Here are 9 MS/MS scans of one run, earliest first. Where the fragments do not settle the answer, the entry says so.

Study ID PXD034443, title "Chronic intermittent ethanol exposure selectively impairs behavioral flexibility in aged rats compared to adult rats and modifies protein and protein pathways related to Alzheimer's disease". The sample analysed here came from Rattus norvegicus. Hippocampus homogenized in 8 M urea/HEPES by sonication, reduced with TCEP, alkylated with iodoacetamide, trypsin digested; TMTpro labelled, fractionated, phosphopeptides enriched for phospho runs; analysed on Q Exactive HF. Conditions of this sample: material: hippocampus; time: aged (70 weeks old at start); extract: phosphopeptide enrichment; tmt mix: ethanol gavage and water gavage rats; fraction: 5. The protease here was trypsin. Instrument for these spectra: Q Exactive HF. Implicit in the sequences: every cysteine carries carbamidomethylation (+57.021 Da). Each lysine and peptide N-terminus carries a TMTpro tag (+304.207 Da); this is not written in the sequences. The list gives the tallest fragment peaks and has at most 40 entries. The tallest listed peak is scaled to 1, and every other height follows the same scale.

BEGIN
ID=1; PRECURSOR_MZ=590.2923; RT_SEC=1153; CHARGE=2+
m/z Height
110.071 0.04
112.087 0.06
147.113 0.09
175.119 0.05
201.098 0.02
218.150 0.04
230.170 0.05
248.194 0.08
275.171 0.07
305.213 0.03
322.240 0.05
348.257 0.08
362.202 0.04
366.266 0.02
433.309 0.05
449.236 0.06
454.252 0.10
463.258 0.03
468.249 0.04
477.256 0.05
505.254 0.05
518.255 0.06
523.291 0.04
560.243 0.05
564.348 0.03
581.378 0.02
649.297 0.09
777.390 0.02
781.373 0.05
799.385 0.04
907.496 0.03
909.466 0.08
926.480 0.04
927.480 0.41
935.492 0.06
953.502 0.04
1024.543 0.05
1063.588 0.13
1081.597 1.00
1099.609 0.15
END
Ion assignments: none
Suggested sequence: no confident match

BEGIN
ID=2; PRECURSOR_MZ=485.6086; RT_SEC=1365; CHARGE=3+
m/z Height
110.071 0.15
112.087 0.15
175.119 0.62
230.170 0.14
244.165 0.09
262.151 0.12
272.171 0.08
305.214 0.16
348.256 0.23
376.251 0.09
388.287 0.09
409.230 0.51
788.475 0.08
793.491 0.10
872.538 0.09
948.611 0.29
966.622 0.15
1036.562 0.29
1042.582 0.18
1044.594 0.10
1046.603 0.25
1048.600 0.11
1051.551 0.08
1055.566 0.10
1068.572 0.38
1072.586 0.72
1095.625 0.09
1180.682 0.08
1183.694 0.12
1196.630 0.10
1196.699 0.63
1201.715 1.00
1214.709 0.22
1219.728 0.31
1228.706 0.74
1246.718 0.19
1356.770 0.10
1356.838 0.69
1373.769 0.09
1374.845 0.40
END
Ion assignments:
175.119 y1
409.230 y3
948.611 b4-H3PO4
1046.603 b4
348.256 a1
305.214 intact tag
110.071 immonium H
112.087 immonium R-NH3
376.251 b1
Suggested sequence: AKAS[Phospho]PHR
Confidence: speculative
Other candidates: AS[Phospho]AKHPR (speculative)
More than one peptide fits the precursor and some of the fragments.

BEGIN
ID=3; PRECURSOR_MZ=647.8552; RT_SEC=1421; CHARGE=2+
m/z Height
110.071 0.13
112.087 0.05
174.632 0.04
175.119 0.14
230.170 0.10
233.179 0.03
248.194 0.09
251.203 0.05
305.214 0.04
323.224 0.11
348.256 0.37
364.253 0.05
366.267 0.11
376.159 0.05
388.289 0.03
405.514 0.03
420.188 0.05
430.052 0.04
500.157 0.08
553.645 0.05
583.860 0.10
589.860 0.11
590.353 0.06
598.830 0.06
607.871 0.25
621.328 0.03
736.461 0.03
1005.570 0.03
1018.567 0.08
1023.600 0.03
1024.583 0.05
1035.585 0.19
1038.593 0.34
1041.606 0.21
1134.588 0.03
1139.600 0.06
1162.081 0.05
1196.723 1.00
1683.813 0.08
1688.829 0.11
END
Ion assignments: none
Suggested sequence: no confident match

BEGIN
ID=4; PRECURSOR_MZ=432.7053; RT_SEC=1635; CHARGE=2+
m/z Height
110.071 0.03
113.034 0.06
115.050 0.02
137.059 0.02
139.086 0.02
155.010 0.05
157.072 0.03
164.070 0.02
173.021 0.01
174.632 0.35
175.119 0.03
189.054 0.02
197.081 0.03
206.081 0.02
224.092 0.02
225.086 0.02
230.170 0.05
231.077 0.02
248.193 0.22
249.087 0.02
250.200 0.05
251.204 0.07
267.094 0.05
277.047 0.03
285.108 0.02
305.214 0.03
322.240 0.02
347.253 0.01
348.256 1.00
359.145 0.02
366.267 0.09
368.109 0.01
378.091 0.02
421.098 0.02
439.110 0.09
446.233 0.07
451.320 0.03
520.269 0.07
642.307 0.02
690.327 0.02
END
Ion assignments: none
Suggested sequence: no peptide assigned

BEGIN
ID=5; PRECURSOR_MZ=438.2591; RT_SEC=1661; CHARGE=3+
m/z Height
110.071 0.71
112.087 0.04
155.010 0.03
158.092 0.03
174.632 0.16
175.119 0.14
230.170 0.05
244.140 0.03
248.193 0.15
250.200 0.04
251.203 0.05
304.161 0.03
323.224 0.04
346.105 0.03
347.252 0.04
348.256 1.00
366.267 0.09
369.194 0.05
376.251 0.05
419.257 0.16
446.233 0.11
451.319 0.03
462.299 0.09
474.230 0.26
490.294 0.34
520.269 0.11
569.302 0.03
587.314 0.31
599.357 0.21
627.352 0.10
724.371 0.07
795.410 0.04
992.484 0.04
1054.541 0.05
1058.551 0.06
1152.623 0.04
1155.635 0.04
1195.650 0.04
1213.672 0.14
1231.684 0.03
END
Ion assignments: none
Suggested sequence: no peptide assigned

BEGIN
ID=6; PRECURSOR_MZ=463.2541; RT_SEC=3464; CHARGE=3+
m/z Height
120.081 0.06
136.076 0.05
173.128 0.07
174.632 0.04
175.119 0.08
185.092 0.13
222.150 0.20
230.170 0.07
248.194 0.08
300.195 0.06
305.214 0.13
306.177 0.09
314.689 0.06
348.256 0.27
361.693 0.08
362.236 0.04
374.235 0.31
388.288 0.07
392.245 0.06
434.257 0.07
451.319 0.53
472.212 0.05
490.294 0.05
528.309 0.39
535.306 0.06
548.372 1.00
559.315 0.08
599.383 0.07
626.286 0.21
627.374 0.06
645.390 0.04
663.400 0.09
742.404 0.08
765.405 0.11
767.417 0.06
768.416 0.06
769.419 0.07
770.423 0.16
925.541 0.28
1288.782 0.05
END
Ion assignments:
548.372 y2
451.319 y1
528.309 b3-H3PO4
626.286 b3
305.214 intact tag
663.400 y3
742.404 b5-H3PO4
627.374 b4-H3PO4
472.212 b1
645.390 y3-H2O
Suggested sequence: S[Phospho]PGVDPK
Confidence: good
Other candidates: none close
PTMs: phosphorylation on S1 | Error: -0.0 ppm | Species: Rattus norvegicus

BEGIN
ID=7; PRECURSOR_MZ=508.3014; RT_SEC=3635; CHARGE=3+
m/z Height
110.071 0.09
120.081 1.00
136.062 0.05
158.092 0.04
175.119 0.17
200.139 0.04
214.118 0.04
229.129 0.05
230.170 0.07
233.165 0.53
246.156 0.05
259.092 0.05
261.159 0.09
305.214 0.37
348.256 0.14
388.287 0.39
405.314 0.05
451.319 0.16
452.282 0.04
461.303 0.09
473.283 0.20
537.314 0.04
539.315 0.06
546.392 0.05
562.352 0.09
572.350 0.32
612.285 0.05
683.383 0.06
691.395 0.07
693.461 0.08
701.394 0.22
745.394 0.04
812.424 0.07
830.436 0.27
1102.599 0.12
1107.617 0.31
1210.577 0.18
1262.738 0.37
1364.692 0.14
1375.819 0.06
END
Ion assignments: none
Suggested sequence: unassigned

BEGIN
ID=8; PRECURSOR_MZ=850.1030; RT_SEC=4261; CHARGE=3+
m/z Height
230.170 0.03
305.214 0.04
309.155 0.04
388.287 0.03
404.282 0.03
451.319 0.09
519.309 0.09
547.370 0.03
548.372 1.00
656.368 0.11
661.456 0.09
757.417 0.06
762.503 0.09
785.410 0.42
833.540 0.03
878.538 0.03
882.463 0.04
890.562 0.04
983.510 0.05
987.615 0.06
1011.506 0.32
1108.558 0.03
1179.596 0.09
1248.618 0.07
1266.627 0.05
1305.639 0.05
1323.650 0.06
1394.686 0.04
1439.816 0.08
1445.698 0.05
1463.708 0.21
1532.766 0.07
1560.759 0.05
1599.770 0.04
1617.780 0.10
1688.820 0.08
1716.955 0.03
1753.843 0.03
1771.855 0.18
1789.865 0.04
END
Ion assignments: none
Suggested sequence: none found

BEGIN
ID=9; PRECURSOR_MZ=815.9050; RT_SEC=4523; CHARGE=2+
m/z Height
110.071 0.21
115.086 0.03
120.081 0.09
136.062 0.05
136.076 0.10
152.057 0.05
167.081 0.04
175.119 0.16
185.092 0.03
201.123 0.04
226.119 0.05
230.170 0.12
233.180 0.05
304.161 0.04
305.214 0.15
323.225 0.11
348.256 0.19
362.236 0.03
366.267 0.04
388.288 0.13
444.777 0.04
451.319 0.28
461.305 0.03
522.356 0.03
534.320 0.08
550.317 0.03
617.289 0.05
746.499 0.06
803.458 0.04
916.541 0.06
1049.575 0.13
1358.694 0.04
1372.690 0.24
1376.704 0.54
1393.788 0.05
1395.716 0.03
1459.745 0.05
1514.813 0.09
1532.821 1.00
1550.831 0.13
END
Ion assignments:
175.119 y1
305.214 intact tag
916.541 b7-H3PO4
617.289 y5
304.161 y2
803.458 b6-H3PO4
550.317 b3
362.236 b1
Suggested sequence: GTSLAS[Phospho]LPSEER
Confidence: good
Other candidates: none close
PTMs: phosphorylation on S6 | Error: +1.1 ppm | Species: Rattus norvegicus